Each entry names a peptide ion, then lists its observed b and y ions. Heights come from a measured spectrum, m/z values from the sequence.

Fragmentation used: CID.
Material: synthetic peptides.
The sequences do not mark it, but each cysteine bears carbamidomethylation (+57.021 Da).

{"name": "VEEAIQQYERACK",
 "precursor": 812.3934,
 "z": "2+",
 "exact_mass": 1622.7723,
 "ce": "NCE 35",
 "msms": [[229.118, 30, "b2"], [307.143, 120, "y2"], [358.161, 100, "b3"], [378.181, 100, "y3"], [413.697, 20, "y6(2+)"], [429.198, 240, "b4"], [534.282, 400, "y4"], [541.756, 50, "y8(2+)"], [542.282, 100, "b5"], [598.298, 110, "y9(2+)"], [623.807, 70, "b10(2+)"], [633.817, 430, "y10(2+)"], [659.325, 40, "b11(2+)"], [663.324, 260, "y5"], [670.341, 70, "b6"], [698.338, 649, "y11(2+)"], [739.341, 30, "b12(2+)"], [762.859, 180, "y12(2+)"], [798.399, 60, "b7"], [826.388, 509, "y6"], [954.446, 639, "y7"], [961.463, 50, "b8"], [1082.505, 999, "y8"], [1090.505, 90, "b9"], [1195.589, 280, "y9"], [1246.606, 230, "b10"], [1266.626, 100, "y10"], [1317.643, 320, "b11"], [1395.669, 70, "y11"], [1477.674, 200, "b12"]]}

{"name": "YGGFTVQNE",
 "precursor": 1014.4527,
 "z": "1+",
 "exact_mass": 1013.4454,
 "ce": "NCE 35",
 "msms": [[390.162, 475, "y3"], [425.182, 82, "b4"], [489.230, 229, "y4"], [526.230, 147, "b5"], [590.278, 360, "y5"], [625.298, 704, "b6"], [737.346, 115, "y6"], [753.357, 999, "b7"], [794.368, 213, "y7"], [851.389, 279, "y8"], [867.400, 606, "b8"]]}

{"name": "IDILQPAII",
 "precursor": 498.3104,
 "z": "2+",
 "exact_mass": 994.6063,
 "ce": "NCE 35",
 "msms": [[245.186, 40, "y2"], [316.223, 20, "y3"], [342.202, 20, "b3"], [413.276, 999, "y4"], [455.286, 110, "b4"], [541.334, 90, "y5"], [583.345, 959, "b5"], [654.419, 10, "y6"], [680.398, 10, "b6"], [751.435, 80, "b7"], [864.519, 280, "b8"], [882.529, 10, "y8"]]}

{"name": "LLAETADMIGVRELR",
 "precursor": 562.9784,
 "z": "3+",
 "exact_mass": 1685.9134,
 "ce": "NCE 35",
 "msms": [[227.175, 80, "b2"], [298.213, 20, "b3"], [427.255, 20, "b4"], [487.284, 20, "y8(2+)"], [528.303, 10, "b5"], [544.798, 30, "y9(2+)"], [580.316, 30, "y10(2+)"], [630.840, 100, "y11(2+)"], [695.361, 130, "y12(2+)"], [730.880, 999, "y13(2+)"], [787.422, 60, "y14(2+)"]]}

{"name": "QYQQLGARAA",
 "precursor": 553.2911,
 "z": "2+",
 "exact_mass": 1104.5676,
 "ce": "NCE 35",
 "msms": [[161.092, 11, "y2"], [292.129, 66, "b2"], [317.193, 362, "y3"], [343.701, 22, "y7(2+)"], [388.230, 187, "y4"], [407.730, 44, "y8(2+)"], [420.188, 220, "b3"], [445.252, 988, "y5"], [473.249, 801, "b8(2+)"], [489.262, 165, "y9(2+)"], [508.767, 999, "b9(2+)"], [558.336, 296, "y6"], [661.330, 428, "b5"], [686.394, 373, "y7"], [718.352, 99, "b6"], [789.389, 318, "b7"], [814.453, 33, "y8"], [945.490, 143, "b8"], [977.516, 33, "y9"]]}